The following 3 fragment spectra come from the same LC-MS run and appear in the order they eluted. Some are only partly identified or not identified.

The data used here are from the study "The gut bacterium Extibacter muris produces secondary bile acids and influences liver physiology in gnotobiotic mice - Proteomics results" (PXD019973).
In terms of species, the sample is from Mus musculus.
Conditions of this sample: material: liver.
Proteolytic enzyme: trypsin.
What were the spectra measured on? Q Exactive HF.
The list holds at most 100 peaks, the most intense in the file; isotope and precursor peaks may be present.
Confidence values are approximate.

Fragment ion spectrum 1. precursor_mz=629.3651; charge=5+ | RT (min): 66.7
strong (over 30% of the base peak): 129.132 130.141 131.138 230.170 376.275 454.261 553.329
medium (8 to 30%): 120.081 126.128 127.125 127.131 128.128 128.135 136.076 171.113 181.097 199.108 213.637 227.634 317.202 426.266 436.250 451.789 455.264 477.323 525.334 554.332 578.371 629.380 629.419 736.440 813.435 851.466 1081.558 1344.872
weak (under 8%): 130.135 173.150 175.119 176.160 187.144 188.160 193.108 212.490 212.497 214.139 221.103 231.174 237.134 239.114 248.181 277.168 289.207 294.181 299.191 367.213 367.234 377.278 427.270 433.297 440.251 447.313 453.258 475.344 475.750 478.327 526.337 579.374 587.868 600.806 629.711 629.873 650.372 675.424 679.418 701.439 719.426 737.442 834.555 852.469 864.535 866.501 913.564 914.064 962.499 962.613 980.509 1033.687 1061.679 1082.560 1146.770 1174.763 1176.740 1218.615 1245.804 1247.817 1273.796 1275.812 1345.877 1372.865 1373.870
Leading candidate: [+229.1629]-SHVPTLQVLRPGLVVVHTEDGTTTK[+229.1629] (high)
Chemical formula: C134[13C]8H238N36[15N]2O41 | Theoretical neutral mass: 3141.7916 Da | Taxon: Mus musculus | Observed mass: 3141.789 Da
Fragment annotation: y1 (376.275); y2 (477.323); y3 (578.371); y4 (679.418); y5 (736.440); y6 (851.466); y7 (980.509); y8 (1081.558); y9 (1218.615); b1 (317.202); b2 (454.261); b2(2+) (227.634); b3 (553.329); b3(2+) (277.168); b15(2+) (913.564); y7-18 (962.499); y9-18(2+) (600.806); b2-18 (436.250); b5-18(2+) (367.213); a1 (289.207); a2 (426.266); a3 (525.334); GL internal (171.113); PT-18 internal (181.097); PT internal (199.108); HT-18 internal (221.103); HV internal (237.134); HT internal (239.114); PGLV internal (367.234); PTLQ internal (440.251); whole tag (230.170); reporter ion (126.128); reporter ion (127.125); reporter ion (127.131); reporter ion (128.128); reporter ion (128.135); reporter ion (129.132); reporter ion (130.135); reporter ion (130.141); reporter ion (131.138); whole tag isotope (231.174); y1 isotope (377.278); a2 isotope (427.270); b2 isotope (455.264); y2 isotope (478.327); a3 isotope (526.337); b3 isotope (554.332); y3 isotope (579.374); y5 isotope (737.442); y6 isotope (852.469); b15(2+) isotope (914.064); y8 isotope (1082.560)

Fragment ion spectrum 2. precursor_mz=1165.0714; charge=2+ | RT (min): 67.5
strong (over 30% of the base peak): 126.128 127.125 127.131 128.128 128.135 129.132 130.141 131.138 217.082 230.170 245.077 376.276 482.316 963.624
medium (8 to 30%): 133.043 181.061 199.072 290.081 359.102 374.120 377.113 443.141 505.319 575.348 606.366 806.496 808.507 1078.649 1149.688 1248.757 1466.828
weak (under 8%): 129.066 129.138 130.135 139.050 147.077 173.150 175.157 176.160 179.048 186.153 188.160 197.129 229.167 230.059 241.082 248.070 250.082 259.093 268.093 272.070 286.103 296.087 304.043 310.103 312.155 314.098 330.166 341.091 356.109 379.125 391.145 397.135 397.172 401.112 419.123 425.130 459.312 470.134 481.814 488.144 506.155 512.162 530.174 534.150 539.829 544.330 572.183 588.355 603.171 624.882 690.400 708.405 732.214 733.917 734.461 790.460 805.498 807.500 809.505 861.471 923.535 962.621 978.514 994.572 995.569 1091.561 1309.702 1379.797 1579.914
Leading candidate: DEEC[+57.0215]SELSMVADK[+229.1629]TEK[+229.1629] (high)
Chemical formula: C90[13C]8H163N21[15N]2O37S2 | Theoretical neutral mass: 2328.1231 Da | Observed mass: 2328.128 Da
Fragment annotation: y1 (376.276); y2 (505.319); y3 (606.366); y4 (963.624); y5 (1078.649); y6 (1149.688); y7 (1248.757); y8 (1379.797); y8(2+) (690.400); y9 (1466.828); y9(2+) (733.917); y10 (1579.914); y10(2+) (790.460); y13(2+) (978.514); b2 (245.077); b3 (374.120); b4 (534.150); y3-18 (588.355); b3-18 (356.109); b5-18 (603.171); b6-18 (732.214); a2 (217.082); a4 (506.155); C[+57.0215]S-18 internal (230.059); EE-18 internal (241.082); C[+57.0215]S internal (248.070); EE internal (259.093); EC[+57.0215]-18 internal (272.070); EC[+57.0215] internal (290.081); SEL-18 internal (312.155); SEL internal (330.166); EC[+57.0215]S-18 internal (359.102); EC[+57.0215]S internal (377.113); EEC[+57.0215]-18 internal (401.112); EEC[+57.0215] internal (419.123); K[+229.1629]T internal (459.312); ADK[+229.1629] internal (544.330); imm. C(cam) (133.043); whole tag (230.170); reporter ion (126.128); reporter ion (127.125); reporter ion (127.131); reporter ion (128.128); reporter ion (128.135); reporter ion (129.132); reporter ion (129.138); reporter ion (130.135); reporter ion (130.141); reporter ion (131.138)

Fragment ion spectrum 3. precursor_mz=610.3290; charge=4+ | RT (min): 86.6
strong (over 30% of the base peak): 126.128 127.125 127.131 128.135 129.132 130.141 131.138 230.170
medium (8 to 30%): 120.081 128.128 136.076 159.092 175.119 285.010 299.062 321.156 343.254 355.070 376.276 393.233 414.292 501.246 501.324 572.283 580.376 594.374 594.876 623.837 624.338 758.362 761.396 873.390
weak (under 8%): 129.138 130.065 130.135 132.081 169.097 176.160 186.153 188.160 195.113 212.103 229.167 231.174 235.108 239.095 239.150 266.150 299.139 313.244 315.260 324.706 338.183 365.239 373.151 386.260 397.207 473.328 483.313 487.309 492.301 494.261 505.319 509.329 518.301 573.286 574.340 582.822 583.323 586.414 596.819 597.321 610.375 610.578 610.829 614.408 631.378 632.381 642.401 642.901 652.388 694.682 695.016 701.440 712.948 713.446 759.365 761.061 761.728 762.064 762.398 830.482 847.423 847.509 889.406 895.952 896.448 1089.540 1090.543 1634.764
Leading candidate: no confident match
Observed mass: 2437.287 Da